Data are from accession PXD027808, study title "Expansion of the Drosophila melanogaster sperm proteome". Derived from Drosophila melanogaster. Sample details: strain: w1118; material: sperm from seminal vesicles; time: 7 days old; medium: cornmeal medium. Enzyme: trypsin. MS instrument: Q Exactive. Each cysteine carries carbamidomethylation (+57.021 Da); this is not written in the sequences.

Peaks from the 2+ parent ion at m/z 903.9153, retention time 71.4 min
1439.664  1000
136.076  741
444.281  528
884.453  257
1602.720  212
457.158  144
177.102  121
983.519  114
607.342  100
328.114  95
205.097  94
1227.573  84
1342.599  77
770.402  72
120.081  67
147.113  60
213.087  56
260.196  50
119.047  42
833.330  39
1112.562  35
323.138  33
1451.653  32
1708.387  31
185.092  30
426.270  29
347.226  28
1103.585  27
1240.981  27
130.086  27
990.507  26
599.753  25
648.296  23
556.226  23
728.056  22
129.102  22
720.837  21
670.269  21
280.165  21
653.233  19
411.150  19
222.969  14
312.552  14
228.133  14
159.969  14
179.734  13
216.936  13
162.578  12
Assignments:
mz,ion
147.11,y1 +K
260.20,y2 +L
347.23,y3 +S
444.28,y4 +P
607.34,y5 +Y
770.40,y6 +Y
884.45,y7 +N
983.52,y8 +V
1112.56,y9 +E
1227.57,y10 +D
1342.60,y11 +D
1439.66,y12 +P
1602.72,y13 +Y
205.10,b2 +GF
129.10,y1-H2O
130.09,y1-NH3
426.27,y4-H2O
177.10,a2
185.09,internal-PS
213.09,internal-PD
328.11,internal-PDD
457.16,internal-PDDE
556.23,internal-PDDEV
670.27,internal-PDDEVN
120.08,imm. F
136.08,imm. Y
Candidate sequences:
- GFYPDDEVNYYPSLK (prob. 0.99)
Modified residues: none | Formula: C85H115N17O27 | Calculated monoisotopic mass: 1805.8148 Da | Precursor mass error: +0.7 ppm | Explained intensity: 89% | Cleavages seen: 13 of 14 | Protein: Dynein heavy chain at 16F (Dhc16F, Q9VWZ3) | Position in protein: 356-370 | Protein's organism: Drosophila melanogaster | Measured neutral mass: 1805.816 Da